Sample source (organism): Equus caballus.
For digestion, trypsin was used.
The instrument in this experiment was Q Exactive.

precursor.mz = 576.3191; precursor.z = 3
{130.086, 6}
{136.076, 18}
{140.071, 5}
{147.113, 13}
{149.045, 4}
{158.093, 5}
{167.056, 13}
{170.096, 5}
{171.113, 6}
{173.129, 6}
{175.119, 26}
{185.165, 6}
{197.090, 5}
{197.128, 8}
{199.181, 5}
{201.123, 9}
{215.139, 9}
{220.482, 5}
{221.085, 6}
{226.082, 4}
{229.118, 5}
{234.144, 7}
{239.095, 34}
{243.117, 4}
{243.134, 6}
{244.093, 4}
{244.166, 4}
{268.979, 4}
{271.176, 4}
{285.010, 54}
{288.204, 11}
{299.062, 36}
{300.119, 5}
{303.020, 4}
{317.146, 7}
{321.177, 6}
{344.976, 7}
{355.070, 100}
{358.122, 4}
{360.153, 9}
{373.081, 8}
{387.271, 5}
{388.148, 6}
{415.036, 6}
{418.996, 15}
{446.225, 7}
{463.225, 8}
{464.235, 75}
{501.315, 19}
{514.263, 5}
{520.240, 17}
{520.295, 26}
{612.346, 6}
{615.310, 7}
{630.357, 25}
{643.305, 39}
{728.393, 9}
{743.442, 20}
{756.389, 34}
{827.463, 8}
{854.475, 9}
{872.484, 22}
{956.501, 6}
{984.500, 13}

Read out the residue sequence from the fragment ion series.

The precursor ion at m/z 576.3191 carries charge 3+, so its neutral mass is 1725.935 Da.

y series, reading in from the C-terminus, initial value water plus a proton (19.018):
y1 175.119: +156.101 = R
y2 288.204: +113.085 = L/I
y3 387.271: +99.067 = V
y4 501.315: +114.044 = N
y5 630.357: +129.042 = E
y6 743.442: +113.085 = L/I
y7 872.484: +129.042 = E
The gap from the last y ion to the whole peptide (MH+) is 854.46, which corresponds to a stretch that the mass alone does not identify

b ladder from the N-terminus, baseline proton = 1.007:
b(n) 514.263: +513.256 = a stretch that the mass alone does not identify
b(n) 643.305: +129.042 = E
b(n) 756.389: +113.084 = L/I
b(n) 984.500: +228.111 = a gap that may be D + L/I, or E + V, or M + P (this step gives no order)

b 756.389 plus y 872.484 differs from the neutral mass plus two protons by 99.08 = V

So far the sequence reads (513.256 Da)ELVELENVLR, with masses in place of the unread parts. Read L as L or I.

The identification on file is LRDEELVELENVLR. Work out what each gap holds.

The gap of 513.256 is LRDE, calculated 513.255.
Its calculated mass is 1725.926 Da, and the precursor gives 1725.935.

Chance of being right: 99%
Fragment assignments:
  158.093 y1-NH3
  175.119 y1
  271.176 y2-NH3
  288.204 y2
  387.271 y3
  501.315 y4
  514.263 b4
  612.346 y5-H2O
  615.310 a5
  630.357 y5
  643.305 b5
  728.393 a6
  743.442 y6
  756.389 b6
  854.475 y7-H2O
  872.484 y7
  956.501 a8
  984.500 b8